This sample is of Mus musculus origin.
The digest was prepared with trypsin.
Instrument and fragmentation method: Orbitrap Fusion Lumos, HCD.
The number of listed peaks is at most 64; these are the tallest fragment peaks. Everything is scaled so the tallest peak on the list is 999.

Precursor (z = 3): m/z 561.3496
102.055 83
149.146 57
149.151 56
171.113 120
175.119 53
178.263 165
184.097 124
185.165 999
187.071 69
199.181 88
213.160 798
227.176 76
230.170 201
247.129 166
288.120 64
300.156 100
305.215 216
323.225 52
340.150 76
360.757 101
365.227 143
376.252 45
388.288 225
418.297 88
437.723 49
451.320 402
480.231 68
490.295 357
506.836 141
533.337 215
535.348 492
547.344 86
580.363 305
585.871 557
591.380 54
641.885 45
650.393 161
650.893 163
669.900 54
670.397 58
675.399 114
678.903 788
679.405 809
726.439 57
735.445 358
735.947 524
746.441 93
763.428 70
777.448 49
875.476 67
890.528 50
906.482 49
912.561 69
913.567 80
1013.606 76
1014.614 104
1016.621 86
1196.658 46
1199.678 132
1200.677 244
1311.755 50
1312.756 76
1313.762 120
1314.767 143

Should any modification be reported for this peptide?
Yes, the peptide bears a TMTpro tag on K8 and a TMTpro tag on K10.

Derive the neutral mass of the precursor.
That works out to 1681.027 Da: (m/z − 1.00728) × 3.

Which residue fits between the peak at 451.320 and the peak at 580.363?
The gap equals 129.043 and corresponds to glutamate (E), which has a residue mass of 129.043.

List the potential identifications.
VLLGETGK[+304.2071]EK[+304.2071], probability 99%

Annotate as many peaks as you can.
{"imm(E)": 102.055, "internal LG": 171.113, "a2": 185.165, "internal GE": 187.071, "internal LL-CO": 199.181, "b2": 213.160, "internal LL": 227.176, "internal GET": 288.120, "internal LGE": 300.156, "cleaved tag": 305.215, "y1": 451.320, "y3^2": 506.836, "y4^2": 535.348, "y2": 580.363, "y5^2": 585.871, "internal TGK[+304.2071]": 591.380, "y6-NH3^2": 641.885, "y6^2": 650.393, "y6^2 13C": 650.893, "y7-H2O^2": 669.900, "y7-H2O^2 13C": 670.397, "y7^2": 678.903, "y7^2 13C": 679.405, "y8-H2O^2": 726.439, "y8^2": 735.445, "y8^2 13C": 735.947}